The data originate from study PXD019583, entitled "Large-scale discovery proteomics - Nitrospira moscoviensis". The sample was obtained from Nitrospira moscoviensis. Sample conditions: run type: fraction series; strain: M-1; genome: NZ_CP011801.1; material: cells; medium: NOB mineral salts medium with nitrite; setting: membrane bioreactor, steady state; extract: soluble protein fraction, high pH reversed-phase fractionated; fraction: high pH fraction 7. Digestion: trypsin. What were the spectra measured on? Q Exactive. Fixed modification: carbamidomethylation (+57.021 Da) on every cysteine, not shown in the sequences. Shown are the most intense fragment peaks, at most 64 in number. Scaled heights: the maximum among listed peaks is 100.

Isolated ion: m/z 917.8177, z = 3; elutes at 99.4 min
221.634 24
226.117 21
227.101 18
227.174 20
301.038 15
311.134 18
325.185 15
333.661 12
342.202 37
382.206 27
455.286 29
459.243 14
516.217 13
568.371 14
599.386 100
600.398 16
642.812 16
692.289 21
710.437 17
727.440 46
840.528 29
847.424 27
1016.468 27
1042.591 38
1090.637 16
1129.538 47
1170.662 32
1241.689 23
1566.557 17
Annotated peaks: 226.117 (b2-H2O); 227.101 (b2-NH3); 325.185 (int(PGAV)); 382.206 (int(PGVQ)); 599.386 (y5); 692.289 (b6); 727.440 (y6); 840.528 (y7); 1016.468 (b10); 1042.591 (y8); 1129.538 (b11); 1170.662 (y9); 1241.689 (y10)
ID: DKEGFDPGAVIPGVQAQW[Oxidation]IQPLTIR
Estimated confidence: tentative
Lower-ranked matches: none found